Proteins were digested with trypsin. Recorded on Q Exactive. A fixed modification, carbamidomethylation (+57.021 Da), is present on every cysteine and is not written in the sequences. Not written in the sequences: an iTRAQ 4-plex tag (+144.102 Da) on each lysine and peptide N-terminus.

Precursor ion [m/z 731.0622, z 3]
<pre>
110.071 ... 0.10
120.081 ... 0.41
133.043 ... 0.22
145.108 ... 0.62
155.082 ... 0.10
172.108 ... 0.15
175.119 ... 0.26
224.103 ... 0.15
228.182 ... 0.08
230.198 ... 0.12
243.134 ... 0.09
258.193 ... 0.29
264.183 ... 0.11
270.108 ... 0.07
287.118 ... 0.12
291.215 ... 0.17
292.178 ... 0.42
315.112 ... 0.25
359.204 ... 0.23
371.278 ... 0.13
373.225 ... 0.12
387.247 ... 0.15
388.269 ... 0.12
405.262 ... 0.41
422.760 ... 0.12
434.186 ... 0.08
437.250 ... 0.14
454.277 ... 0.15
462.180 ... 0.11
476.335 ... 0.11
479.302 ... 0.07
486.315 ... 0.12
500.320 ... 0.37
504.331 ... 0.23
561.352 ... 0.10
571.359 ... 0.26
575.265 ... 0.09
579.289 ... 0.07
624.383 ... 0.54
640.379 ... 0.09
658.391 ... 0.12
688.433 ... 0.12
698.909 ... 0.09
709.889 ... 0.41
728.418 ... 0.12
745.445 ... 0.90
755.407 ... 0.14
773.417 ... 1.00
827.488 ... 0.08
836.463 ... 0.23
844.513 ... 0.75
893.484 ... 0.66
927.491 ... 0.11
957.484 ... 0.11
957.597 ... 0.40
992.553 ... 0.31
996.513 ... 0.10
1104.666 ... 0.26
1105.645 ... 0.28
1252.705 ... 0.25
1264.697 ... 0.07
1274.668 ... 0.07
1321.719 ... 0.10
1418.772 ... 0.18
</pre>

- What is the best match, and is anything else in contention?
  {"ILEASDPGCFLVGGKPSR": "99%"}

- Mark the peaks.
  120.08	imm(F)
133.04	imm(C(cam))
145.11	intact tag
155.08	int PG
175.12	y(1)+
230.20	a(1)+
243.13	int LE
258.19	b(1)+
270.11	int DPG
315.11	int PGC
359.20	y(3)+
371.28	b(2)+
373.23	y(6)++
387.25	int GGK
422.76	y(7)++
462.18	int PGCF
479.30	y(8)++
486.32	int VGGK
500.32	b(3)+
571.36	b(4)+
575.27	int PGCFL
640.38	b(5)-H2O+
658.39	b(5)+
709.89	y(12)++
728.42	y(6)-NH3+
745.45	y(6)+
755.41	b(6)-H2O+
773.42	b(6)+
827.49	y(7)-NH3+
844.51	y(7)+
927.49	b(8)+
957.60	y(8)+
1104.67	y(9)+
1264.70	y(10)+
1321.72	y(11)+
1418.77	y(12)+